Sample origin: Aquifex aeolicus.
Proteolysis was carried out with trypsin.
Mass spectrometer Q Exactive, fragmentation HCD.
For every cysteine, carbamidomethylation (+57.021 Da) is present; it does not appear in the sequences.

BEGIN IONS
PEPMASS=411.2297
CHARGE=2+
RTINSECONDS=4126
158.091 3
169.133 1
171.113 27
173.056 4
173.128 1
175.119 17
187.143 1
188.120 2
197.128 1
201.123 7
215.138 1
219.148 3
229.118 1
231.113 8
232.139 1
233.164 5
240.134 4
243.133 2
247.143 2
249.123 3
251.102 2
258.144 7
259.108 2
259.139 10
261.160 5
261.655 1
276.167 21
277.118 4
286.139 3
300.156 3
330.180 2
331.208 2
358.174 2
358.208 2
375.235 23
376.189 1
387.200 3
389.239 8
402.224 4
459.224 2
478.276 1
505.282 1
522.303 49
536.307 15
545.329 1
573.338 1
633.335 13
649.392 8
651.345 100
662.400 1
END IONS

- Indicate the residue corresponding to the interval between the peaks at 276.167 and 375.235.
  The residue matching the gap of 99.068 is valine (V), residue mass 99.068.

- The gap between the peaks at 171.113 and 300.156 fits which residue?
  The interval measures 129.043 and matches glutamate (E), residue mass 129.043.

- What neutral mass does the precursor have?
  With 1.00728 as the proton mass, (m/z − 1.00728) × 2 = 820.445 Da.

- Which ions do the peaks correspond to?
  175.119 y(1), 276.167 y(2), 375.235 y(3), 522.303 y(4), 261.655 y(4)(2+), 651.345 y(5), 171.113 b(2), 300.156 b(3), 158.091 y(1)-17, 259.139 y(2)-17, 358.208 y(3)-17, 505.282 y(4)-17, 633.335 y(5)-18, 402.224 parent-18(2+), 173.128 internal VT-28, 201.123 internal VT, 215.138 internal IE-28, 219.148 internal FV-28, 243.133 internal IE, 247.143 internal FV, 249.123 internal EF-28, 259.108 internal EF-18, 277.118 internal EF, 358.174 internal EFV-18, 376.189 internal EFV

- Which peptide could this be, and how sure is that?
  GIEFVTR
Estimated probability: 0.99

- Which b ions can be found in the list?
  b2 and b3.

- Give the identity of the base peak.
  The peak at m/z 651.345 is assigned to y(5), which represents the last 5 residues (EFVTR), charge 1+.